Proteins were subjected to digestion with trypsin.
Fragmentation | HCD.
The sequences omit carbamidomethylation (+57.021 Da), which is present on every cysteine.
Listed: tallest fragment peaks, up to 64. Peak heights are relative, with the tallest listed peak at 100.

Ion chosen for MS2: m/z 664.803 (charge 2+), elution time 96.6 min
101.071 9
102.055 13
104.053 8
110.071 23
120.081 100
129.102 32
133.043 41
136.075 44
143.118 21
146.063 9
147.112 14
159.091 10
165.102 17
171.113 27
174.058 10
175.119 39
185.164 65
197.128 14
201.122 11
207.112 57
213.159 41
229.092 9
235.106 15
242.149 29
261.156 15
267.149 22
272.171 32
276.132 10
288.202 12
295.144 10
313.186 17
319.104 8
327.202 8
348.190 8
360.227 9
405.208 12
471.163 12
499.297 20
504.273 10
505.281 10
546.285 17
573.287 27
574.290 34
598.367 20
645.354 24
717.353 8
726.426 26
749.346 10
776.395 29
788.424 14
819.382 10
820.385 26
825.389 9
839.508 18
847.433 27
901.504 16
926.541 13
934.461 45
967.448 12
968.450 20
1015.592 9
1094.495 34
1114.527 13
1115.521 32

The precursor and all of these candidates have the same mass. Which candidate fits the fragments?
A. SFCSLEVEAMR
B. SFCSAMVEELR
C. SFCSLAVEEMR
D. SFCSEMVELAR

B. Count the b and y ions that match: 5 for A, 9 for B, 5 for C and 5 for D.

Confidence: almost certain, 99%
Identified fragments:
* 120.081 = F immonium
* 207.112 = a(2)
* 934.461 = y(8)
* 133.043 = C(cam) immonium
* 175.119 = y(1)
* 1094.495 = y(9)
* 776.395 = y(6)
* 847.433 = y(7)
* 645.354 = y(5)
* 546.285 = y(4)
* 235.106 = b(2)
* 102.055 = E immonium
* 288.202 = y(2)
* 319.104 = int. CSA
* 104.053 = M immonium